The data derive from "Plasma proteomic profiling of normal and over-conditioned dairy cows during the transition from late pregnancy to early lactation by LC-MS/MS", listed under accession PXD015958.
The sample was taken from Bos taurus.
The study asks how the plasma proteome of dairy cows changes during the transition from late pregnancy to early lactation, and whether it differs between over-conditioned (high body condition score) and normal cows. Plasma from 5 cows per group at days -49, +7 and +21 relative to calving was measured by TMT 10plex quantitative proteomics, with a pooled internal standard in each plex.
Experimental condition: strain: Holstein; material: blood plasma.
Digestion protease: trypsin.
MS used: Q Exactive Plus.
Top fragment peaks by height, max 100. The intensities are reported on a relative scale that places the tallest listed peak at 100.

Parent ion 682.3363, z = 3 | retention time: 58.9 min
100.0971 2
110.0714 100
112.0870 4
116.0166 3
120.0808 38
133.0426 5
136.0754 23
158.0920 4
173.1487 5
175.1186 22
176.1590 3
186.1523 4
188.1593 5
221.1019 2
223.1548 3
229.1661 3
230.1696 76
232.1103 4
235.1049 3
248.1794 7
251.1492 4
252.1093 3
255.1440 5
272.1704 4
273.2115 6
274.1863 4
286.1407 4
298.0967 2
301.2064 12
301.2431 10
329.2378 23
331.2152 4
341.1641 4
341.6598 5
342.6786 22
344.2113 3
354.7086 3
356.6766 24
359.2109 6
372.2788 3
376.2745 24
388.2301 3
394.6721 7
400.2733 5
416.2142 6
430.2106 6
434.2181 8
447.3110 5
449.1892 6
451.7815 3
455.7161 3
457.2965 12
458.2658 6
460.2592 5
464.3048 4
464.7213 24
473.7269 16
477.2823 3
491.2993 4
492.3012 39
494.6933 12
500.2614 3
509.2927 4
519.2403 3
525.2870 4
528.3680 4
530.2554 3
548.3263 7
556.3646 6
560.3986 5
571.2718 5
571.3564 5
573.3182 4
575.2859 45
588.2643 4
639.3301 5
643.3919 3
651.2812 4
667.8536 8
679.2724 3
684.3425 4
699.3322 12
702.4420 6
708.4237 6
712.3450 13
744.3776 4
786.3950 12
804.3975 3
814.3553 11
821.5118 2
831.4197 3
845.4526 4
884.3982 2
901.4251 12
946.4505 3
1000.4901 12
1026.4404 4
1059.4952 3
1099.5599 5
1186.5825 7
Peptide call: (tmt)-TEDHFSVVDFNHNVR
Reliability: 99%
Other candidates: nothing close
Mods: a TMT 6/10/11-plex tag on the N-terminus
Monoisotopic mass: 2043.9965 Da
Precursor error: -4.6 ppm
Bond coverage: 14 of 14
Order not fixed by the main ion series: none
Assignments: 110.07 = imm H; 112.09 = imm R-NH3; 120.08 = imm F; 158.09 = y1-NH3+; 175.12 = y1+; 230.17 = tag ion; 235.10 = int FS; 252.11 = int NH; 274.19 = y2+; 331.22 = b1+; 356.68 = b4++; 388.23 = y3+; 430.21 = b5++; 460.26 = b2+; 464.72 = b6-H2O++; 473.73 = b6++; 525.29 = y4+; 575.29 = b3+; 639.33 = y5+; 712.35 = b4+; 786.40 = y6+; 884.40 = y7-NH3+; 901.43 = y7+; 946.45 = b6+; 1000.49 = y8+; 1099.56 = y9+; 1186.58 = y10+